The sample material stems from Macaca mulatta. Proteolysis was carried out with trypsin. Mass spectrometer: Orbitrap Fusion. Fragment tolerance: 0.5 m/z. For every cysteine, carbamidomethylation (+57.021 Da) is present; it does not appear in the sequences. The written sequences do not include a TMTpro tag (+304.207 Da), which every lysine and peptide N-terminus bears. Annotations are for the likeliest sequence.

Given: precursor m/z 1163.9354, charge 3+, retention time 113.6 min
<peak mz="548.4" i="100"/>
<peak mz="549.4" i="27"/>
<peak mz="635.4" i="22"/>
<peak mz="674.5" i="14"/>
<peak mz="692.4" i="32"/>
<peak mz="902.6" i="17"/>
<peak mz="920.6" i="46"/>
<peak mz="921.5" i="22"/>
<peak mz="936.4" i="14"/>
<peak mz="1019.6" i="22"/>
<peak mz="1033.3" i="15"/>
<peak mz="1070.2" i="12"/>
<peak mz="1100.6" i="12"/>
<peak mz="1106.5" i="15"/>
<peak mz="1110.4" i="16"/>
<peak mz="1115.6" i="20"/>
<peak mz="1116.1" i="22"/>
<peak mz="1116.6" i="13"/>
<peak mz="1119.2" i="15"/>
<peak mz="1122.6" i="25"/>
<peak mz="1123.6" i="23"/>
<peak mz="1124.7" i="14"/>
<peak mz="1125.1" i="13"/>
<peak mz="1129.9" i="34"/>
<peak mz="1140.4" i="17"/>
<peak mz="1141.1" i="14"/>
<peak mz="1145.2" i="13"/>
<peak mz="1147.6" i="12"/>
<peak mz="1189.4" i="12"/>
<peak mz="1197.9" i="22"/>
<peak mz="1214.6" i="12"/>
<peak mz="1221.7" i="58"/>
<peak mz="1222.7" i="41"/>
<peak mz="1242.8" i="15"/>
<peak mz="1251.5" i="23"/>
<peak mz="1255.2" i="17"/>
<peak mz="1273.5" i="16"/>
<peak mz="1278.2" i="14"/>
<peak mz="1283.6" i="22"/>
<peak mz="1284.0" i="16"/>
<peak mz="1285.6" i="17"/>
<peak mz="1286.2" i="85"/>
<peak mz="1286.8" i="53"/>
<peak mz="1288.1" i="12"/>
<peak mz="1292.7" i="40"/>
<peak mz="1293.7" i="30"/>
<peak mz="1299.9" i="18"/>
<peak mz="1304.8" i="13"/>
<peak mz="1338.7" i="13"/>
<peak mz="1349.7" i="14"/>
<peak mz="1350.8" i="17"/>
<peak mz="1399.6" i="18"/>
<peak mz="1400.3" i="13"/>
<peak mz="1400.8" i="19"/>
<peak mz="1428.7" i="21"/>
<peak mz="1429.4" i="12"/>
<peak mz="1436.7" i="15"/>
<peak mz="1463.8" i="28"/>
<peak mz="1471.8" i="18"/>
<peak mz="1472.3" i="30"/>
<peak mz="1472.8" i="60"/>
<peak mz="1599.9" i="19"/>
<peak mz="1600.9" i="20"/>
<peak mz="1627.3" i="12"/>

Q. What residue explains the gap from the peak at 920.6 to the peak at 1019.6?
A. Difference 99.0, in line with valine (V) (residue mass 99.1).

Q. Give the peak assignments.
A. 548.4 = y2 +PK, 635.4 = y3 +S, 692.4 = y4 +G, 920.6 = y6 +DL, 1019.6 = y7 +V, 1147.6 = y8 +Q, 902.6 = y13^2, 1122.6 = b7, 1221.7 = b8 +V, 1292.7 = b9 +A, 1349.7 = b10 +G, 1436.7 = b11 +S, 1599.9 = b12 +Y, 1115.6 = b17^2, 1285.6 = b20^2 +LQV, 1399.6 = b22^2 +DL, 1471.8 = b24^2 +GS, 1242.8 = y9-H2O, 549.4 = y2 13C, 921.5 = y6 13C, 1222.7 = b8 13C, 1293.7 = b9 13C, 1600.9 = b12 13C

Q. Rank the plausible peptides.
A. QGNFNAWVAGSYSNDQWLQVDLGSPK
Chance of being right: 0.99

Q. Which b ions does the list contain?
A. b7, b8, b9, b10, b11, b12, b17, b20, b22 and b24.

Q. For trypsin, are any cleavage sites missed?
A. No missed cleavages.